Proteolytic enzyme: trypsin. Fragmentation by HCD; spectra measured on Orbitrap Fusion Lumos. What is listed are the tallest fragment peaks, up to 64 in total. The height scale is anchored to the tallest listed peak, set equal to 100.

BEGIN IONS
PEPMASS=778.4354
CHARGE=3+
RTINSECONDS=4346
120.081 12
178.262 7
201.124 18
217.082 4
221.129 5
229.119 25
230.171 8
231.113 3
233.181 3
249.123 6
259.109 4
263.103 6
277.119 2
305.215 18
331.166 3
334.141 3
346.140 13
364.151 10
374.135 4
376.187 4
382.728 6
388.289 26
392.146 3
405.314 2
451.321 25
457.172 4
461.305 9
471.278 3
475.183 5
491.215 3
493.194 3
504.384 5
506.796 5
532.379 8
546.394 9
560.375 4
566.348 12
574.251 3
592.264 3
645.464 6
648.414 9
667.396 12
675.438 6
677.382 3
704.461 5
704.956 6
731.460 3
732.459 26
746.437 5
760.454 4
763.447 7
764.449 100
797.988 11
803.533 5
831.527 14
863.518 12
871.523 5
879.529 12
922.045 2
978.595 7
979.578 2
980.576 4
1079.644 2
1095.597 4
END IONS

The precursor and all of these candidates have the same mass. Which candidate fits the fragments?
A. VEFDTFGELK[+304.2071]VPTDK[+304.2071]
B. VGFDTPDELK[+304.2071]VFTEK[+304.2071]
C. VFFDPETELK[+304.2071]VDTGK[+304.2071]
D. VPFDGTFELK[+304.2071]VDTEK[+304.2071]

A, sequence VEFDTFGELK[+304.2071]VPTDK[+304.2071].

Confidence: confident
Fragment assignments:
451.321: y1
566.348: y2
667.396: y3
764.449: y4
382.728: y4++
863.518: y5
648.414: y6++
704.956: y7++
797.988: y9++
871.523: y10++
922.045: y11++
229.119: b2
376.187: b3
491.215: b4
592.264: b5
746.437: y4-H2O
574.251: b5-H2O
201.124: a2
217.082: DT internal
221.129: TF-CO internal
231.113: TF-H2O internal
249.123: TF internal
259.109: EF-H2O internal
263.103: FD internal
277.119: EF internal
334.141: FGE internal
346.140: FDT-H2O internal
364.151: FDT internal
374.135: EFD-H2O internal
392.146: EFD internal
493.194: EFDT internal
504.384: K[+304.2071]V-CO internal
532.379: K[+304.2071]V internal
546.394: LK[+304.2071] internal
645.464: LK[+304.2071]V internal
675.438: ELK[+304.2071] internal
732.459: GELK[+304.2071] internal
120.081: imm. F
305.215: whole tag